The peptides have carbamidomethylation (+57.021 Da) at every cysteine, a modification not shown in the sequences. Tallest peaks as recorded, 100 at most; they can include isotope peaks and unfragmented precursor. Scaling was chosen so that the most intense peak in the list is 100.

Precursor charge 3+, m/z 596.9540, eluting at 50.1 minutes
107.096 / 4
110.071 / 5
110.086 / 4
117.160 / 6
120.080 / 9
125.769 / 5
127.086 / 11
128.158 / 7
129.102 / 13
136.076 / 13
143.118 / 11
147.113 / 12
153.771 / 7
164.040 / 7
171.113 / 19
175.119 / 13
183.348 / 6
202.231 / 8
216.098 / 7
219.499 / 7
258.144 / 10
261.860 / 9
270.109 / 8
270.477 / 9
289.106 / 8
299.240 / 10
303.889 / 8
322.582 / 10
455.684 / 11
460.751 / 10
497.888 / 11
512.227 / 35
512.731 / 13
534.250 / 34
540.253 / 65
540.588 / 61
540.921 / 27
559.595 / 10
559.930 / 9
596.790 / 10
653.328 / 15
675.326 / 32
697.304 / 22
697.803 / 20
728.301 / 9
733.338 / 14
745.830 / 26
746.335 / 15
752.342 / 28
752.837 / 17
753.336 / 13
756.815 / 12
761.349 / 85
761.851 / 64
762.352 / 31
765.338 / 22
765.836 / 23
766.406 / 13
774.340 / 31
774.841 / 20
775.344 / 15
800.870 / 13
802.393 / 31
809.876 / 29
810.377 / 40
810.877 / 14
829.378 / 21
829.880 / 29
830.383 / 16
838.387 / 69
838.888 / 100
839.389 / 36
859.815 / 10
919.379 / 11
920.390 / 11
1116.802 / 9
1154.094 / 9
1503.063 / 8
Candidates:
  LGPGDAVFIDIYGASQK with a calcium ion in place of two protons (+37.947 Da); the site is not settled (probable, 90%)
Matched peaks: Imm-F at 120.080; y1-H2O+ at 129.102; Imm-Y at 136.076; a2+ at 143.118; y1+ at 147.113; b2+ at 171.113; internal GAS at 216.098; y2-NH3+ at 258.144; internal PGD at 270.109; y15+++ at 540.253; y15+++ isotope at 540.588; y15+++ 2nd isotope at 540.921; y6+ at 653.328; y12++ at 675.326; y14-H2O++ at 752.342; y14++ at 761.349; y14++ isotope at 761.851; y14++ 2nd isotope at 762.352; y7+ at 766.406; y15-H2O++ at 800.870; y15++ at 809.876; y15++ isotope at 810.377; y15++ 2nd isotope at 810.877; y16-H2O++ at 829.378; y16-NH3++ at 829.880; y16-NH3++ isotope at 830.383; y16++ at 838.387; y16++ isotope at 838.888; y16++ 2nd isotope at 839.389; y8+ at 919.379; y8+ isotope at 920.390

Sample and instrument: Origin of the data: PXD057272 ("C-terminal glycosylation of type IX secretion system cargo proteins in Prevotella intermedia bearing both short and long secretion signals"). The biological source of the sample is Prevotella intermedia ATCC 25611 = DSM 20706. The study characterises C-terminal glycosylation and signal cleavage of type IX secretion system cargo proteins in Prevotella intermedia, which carry short or long C-terminal signal domains. Membrane and outer membrane vesicle fractions were partially deglycosylated, separated by SDS-PAGE into gel segments and analysed by LC-MS/MS; culture fluid proteins below 10 kDa were analysed to locate cleavage sites. Conditions of this sample: strain: ATCC 25611; medium: brain-heart infusion and tryptic soy broth with hemin, vitamin K and cysteine; time: 24 h growth. The peptides come from proteins digested with trypsin. Instrument used: Orbitrap Fusion Lumos.